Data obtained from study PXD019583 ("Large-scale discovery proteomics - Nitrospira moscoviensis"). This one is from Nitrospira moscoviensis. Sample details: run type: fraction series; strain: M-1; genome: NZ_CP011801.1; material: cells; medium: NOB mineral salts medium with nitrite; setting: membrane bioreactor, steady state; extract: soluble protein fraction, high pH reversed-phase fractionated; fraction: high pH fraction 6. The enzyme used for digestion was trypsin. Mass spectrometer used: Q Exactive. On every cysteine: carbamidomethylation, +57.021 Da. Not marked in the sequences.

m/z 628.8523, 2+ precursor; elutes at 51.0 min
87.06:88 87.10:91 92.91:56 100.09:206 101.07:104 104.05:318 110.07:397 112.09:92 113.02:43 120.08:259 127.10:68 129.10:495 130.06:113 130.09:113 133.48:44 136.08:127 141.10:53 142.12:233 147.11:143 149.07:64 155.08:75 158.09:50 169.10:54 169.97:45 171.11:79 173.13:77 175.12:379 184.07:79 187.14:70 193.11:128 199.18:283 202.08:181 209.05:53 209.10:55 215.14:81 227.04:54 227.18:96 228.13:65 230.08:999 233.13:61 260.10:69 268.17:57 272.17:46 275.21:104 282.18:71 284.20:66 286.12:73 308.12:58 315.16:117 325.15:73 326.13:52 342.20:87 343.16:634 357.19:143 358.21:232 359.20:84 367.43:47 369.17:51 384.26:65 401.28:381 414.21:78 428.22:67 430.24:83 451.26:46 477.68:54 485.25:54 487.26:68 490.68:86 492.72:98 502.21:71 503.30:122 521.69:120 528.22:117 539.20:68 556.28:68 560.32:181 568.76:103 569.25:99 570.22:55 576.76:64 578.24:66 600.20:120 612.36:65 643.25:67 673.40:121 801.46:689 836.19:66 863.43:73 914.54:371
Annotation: 147.11 -> y1 +K | 275.21 -> y2 +K | 503.30 -> y4 +PM | 560.32 -> y5 +G | 673.40 -> y6 +L | 801.46 -> y8 +GA | 914.54 -> y9 +L | 230.08 -> b2 +ND | 343.16 -> b3 +L | 129.10 -> y1-H2O | 130.09 -> y1-NH3 | 325.15 -> b3-H2O | 326.13 -> b3-NH3 | 87.06 -> a1 | 202.08 -> a2 | 315.16 -> a3 | 268.17 -> internal LGP | 284.20 -> internal LLG | 286.12 -> internal GPM | 342.20 -> internal DLL | 357.19 -> internal PMK | 414.21 -> internal GPMK | 104.05 -> imm M
Putative peptide: NDLLGALGPMKK
Confidence: 99%
Competing matches: nothing close
Mods: none
Chemical formula: C55H97N15O16S
Calculated mass: 1255.6958 Da
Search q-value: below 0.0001
Protein match: Hemoglobin-like protein HbN (Modular protein) (Modular protein) (NITMOv2_4131, A0A0K2GHS1)
Residues: 135-146
Protein's organism: Nitrospira moscoviensis
Measured neutral mass: 1255.690 Da
Order not shown by the fragments: N1-D2, G5-A6, P9-M10